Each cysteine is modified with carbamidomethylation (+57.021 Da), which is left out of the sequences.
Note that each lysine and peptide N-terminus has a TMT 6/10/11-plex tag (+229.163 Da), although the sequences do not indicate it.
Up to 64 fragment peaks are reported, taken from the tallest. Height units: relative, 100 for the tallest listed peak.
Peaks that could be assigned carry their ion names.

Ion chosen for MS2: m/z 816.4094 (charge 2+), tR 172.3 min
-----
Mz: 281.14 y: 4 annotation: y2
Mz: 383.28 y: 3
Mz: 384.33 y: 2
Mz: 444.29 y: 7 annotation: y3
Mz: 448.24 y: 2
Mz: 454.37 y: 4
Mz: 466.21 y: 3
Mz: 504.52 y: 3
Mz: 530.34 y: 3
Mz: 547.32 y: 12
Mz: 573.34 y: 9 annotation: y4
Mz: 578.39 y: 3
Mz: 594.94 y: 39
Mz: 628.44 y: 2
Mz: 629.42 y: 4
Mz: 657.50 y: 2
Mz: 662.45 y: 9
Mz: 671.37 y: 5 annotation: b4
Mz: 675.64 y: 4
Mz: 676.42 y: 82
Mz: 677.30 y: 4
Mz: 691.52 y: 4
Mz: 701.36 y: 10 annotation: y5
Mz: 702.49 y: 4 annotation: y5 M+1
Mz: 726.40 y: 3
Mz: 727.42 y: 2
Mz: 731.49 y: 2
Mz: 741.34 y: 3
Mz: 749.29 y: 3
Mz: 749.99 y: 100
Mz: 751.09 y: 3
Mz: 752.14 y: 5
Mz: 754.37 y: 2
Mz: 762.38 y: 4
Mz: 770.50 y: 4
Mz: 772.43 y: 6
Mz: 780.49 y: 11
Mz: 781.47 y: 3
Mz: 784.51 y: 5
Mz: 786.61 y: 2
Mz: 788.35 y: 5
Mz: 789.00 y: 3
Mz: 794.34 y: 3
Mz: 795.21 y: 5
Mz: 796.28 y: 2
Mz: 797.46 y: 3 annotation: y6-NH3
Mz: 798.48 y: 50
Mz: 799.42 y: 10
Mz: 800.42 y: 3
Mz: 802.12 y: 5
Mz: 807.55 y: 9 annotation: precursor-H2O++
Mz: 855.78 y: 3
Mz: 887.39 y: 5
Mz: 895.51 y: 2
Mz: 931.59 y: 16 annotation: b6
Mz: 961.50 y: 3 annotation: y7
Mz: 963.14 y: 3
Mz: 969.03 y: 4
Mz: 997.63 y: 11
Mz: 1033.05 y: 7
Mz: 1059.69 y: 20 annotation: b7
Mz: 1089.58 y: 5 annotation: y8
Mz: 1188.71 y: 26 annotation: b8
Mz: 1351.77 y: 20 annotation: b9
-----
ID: ALEQFLQEYFD
Match confidence: very strong, 99%
Modified residues: only the fixed ones | Elemental formula: C74[13C]4H111N14[15N]O23 | Error: -2.4 ppm | Matched intensity: 23% | Bond coverage: 6 of 10 | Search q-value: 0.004 | Source protein: Protein disulfide-isomerase A3 (Pdia3, P27773) | Peptide ends: one end was not made by the enzyme

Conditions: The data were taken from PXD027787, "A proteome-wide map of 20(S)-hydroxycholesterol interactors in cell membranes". The sample analysed here came from Mus musculus. Experimental condition: strain: NIH3T3; material: cell lysate; extract: biotinylated 20(S)-hydroxycholesterol probe pulldown; method: TMT6plex labelling, real-time search. Digestion was done with trypsin. Fragmentation: CID. Fragments were measured at unit resolution, so match them within 0.5 m/z.